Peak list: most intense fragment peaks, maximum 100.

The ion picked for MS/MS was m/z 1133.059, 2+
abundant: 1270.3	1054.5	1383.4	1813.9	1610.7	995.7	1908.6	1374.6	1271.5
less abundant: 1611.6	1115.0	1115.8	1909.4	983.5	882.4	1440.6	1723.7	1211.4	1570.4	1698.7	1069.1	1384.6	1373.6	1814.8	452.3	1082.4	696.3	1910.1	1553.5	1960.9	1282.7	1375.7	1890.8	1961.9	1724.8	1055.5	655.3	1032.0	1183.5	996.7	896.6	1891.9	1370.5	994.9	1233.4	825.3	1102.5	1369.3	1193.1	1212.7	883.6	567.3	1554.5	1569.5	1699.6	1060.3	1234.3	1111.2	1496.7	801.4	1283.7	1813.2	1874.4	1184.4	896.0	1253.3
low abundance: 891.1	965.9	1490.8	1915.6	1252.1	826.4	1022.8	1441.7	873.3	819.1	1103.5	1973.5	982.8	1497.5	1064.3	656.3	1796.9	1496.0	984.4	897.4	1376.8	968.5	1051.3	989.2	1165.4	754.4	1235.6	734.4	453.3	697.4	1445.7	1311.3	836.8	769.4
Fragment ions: 452.3: y(4)+, 567.3: y(5)+ +D, 696.3: y(6)+ +E, 825.3: y(7)+ +E, 983.5: y(9)+ +SA, 1054.5: y(10)+ +A, 1183.5: y(11)+ +E, 1270.3: y(12)+ +S, 1383.4: y(13)+ +L, 1496.7: y(14)+ +L, 1553.5: y(15)+ +G, 1610.7: y(16)+ +G, 1723.7: y(17)+ +L, 1908.6: y(19)+ +GQ, 1069.1: y(21)++ +LD, 655.3: b(6)+, 769.4: b(8)+ +GG, 882.4: b(9)+ +L, 995.7: b(10)+ +L, 1082.4: b(11)+ +S, 1211.4: b(12)+ +E, 1282.7: b(13)+ +A, 1440.6: b(15)+ +SA, 1698.7: b(17)+ +EE, 1813.9: b(18)+ +D, 1960.9: b(19)+ +F, 1165.4: y(11)-H2O+, 1890.8: y(19)-H2O+, 1064.3: b(11)-H2O+, 1796.9: b(18)-NH3+, 453.3: y(4)+ isotope, 656.3: b(6)+ isotope, 697.4: y(6)+ isotope, 826.4: y(7)+ isotope, 883.6: b(9)+ isotope, 984.4: y(9)+ isotope, 996.7: b(10)+ isotope, 1055.5: y(10)+ isotope, 1184.4: y(11)+ isotope, 1283.7: b(13)+ isotope, 1384.6: y(13)+ isotope, 1441.7: b(15)+ isotope, 1497.5: y(14)+ isotope, 1554.5: y(15)+ isotope, 1611.6: y(16)+ isotope, 1699.6: b(17)+ isotope, 1724.8: y(17)+ isotope, 1814.8: b(18)+ isotope, 1891.9: y(19)-H2O+ isotope, 1961.9: b(19)+ isotope
Best match: KLDGQLGGLLSEASAEEDFTGK - 99%
Mods: none
Formula: C97H157N25O37
Monoisotopic mass: 2264.1172 Da
Explained intensity: 64%
Cleavages seen: 16 of 21
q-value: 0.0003
Source protein: Leucine aminopeptidase 2, chloroplastic (Os02g0794700, Q6K669)
Species: Oryza sativa
Measured neutral mass: 2264.103 Da
Residues whose order the peaks leave open: L2-D3, G4-Q5, S14-A15, T20-K22

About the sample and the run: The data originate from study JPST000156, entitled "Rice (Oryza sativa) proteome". The sample under study is from Oryza sativa. Recorded for this sample: material: undifferentiated cultured cells; extract: tryptic digest; fraction: IEF fraction 1. Protein digestion was performed with trypsin. For these measurements the instrument was LTQ Orbitrap. The fragment scans are low resolution (about ±0.5 m/z).